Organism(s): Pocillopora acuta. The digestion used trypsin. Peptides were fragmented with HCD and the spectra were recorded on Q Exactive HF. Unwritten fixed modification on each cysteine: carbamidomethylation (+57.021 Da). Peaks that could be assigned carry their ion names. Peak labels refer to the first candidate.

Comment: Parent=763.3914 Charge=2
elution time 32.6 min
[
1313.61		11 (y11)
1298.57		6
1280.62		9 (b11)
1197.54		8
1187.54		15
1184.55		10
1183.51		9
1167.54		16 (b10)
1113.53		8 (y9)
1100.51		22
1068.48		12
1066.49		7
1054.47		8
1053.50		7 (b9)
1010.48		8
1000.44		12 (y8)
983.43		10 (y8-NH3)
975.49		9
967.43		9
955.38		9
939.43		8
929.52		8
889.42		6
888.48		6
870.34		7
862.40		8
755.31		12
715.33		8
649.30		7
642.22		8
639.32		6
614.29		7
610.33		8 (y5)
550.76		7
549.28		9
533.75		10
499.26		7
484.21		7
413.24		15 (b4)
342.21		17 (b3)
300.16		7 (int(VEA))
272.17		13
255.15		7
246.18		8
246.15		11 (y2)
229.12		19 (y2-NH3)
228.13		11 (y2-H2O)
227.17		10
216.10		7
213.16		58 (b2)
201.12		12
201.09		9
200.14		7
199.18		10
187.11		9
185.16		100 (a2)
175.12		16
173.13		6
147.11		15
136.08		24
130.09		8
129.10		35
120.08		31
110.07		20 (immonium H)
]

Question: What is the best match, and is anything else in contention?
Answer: LVEALCTEHNINL
ID confidence: 99%
Lower-ranked matches: nothing close

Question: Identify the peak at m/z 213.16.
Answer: m/z 213.16 represents b2, namely the first 2 residues (LV), charge 1+.